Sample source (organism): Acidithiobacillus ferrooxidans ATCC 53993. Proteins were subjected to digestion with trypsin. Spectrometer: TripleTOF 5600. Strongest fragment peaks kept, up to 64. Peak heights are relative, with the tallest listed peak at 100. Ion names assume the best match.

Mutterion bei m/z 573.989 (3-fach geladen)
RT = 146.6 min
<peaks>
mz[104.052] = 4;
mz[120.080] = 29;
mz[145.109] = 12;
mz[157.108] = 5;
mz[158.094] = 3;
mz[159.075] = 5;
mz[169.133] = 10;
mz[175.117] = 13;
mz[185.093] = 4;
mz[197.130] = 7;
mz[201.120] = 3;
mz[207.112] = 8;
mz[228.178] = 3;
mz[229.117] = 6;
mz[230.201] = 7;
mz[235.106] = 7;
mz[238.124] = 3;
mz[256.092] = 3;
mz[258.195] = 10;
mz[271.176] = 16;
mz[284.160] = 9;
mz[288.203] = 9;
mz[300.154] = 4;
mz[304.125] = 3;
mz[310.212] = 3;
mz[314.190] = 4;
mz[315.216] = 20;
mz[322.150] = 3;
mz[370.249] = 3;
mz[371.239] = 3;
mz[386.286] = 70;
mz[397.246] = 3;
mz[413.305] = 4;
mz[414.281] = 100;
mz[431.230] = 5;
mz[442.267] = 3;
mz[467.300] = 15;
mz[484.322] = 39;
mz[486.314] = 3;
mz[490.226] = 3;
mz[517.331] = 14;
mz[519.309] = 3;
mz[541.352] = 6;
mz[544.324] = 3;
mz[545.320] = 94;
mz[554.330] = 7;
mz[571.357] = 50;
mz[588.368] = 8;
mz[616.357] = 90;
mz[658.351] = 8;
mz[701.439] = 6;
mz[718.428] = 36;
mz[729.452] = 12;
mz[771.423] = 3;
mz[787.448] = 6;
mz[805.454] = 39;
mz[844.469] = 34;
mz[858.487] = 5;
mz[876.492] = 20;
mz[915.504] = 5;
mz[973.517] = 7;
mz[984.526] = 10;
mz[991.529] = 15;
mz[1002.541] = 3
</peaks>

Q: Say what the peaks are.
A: 175.117: y1 +R, 288.203: y2 +L, 484.322: y4 +PV, 571.357: y5 +S, 718.428: y6 +F, 805.454: y7 +S, 876.492: y8 +A, 991.529: y9 +D, 258.195: b1 +[iTRAQ4plex]-I, 315.216: b2 +G, 414.281: b3 +V, 545.320: b4 +M, 616.357: b5 +A, 729.452: b6 +L, 844.469: b7 +D, 915.504: b8 +A, 1002.541: b9 +S, 157.108: y1-18, 158.094: y1-17, 271.176: y2-17, 370.249: y3-17, 467.300: y4-17, 554.330: y5-17, 787.448: y7-18, 858.487: y8-18, 973.517: y9-18, 984.526: b9-18, 230.201: a1, 386.286: a3, 517.331: a4, 588.368: a5, 159.075: AS internal, 169.133: PV-28 internal, 185.093: SP internal, 197.130: PV internal, 207.112: SF-28 internal, 229.117: LD internal, 235.106: SF internal, 284.160: SPV internal, 300.154: ALD internal, 310.212: PVL internal, 397.246: SPVL internal, 431.230: FSPV internal, 104.052: imm M, 120.080: imm F, 145.109: tag ion

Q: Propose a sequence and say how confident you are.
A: [iTRAQ4plex]-IGVMALDASFSPVLR
Confidence: 99%
Runners-up: none

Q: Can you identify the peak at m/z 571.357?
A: The peak at m/z 571.357 is the ion y5, which here means the last 5 residues (SPVLR), charge 1+.

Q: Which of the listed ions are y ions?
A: y1, y2, y4, y5, y6, y7, y8 and y9.

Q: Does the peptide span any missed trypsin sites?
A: Missed cleavages: none.